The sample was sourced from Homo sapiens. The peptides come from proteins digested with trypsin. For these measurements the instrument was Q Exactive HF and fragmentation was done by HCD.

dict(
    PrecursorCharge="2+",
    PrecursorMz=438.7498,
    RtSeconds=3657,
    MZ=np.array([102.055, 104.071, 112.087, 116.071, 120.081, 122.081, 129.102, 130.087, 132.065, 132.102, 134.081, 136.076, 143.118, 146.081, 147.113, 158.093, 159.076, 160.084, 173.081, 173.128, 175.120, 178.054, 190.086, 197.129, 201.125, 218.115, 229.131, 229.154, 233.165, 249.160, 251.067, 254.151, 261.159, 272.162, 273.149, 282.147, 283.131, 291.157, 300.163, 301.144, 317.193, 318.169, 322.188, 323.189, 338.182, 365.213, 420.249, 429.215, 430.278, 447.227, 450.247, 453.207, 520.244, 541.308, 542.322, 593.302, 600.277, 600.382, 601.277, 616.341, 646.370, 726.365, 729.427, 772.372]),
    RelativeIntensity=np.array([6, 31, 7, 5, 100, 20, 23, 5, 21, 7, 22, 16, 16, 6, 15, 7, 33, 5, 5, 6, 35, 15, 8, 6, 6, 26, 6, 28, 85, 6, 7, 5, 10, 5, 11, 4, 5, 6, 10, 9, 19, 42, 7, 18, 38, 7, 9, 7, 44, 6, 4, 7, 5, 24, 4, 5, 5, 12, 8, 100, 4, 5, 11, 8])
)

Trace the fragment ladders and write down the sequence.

The precursor sits at m/z 438.7498 with charge 2+, so the neutral mass is 875.485 Da.

The y series goes from the C-terminus, and its starting value is water plus a proton (19.018):
y1 175.120: +156.102 = R
y3 317.193: +142.073 = a mass that would fit A + A
y4 430.278: +113.085 = L/I
y5 616.341: +186.063 = E(+57.02)
y6 729.427: +113.086 = L/I
Last y -> MH+ (whole peptide): 147.07 = F

From a start of one proton (1.007), the b ions read from the N-terminal end:
b2 261.159: +260.152 = possibly F + L/I
b3 447.227: +186.068 = E(+57.02)

That gives FLE(+57.02)L[142.073]R; these steps do not settle the rest. Mass does not tell L from I, so L stands for either.

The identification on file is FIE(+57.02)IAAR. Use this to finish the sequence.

The gap of 142.073 is AA, calculated 142.074.
Peptide mass: 875.487 Da (calculated).

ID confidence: probable
Assigned peaks:
175.120 y1
317.193 y3
430.278 y4
616.341 y5
729.427 y6
365.213 y6^2
261.159 b2
447.227 b3
158.093 y1-17
229.131 y2-17
300.163 y3-17
429.215 b3-18
233.165 a2
112.087 R-17 immonium
120.081 F immonium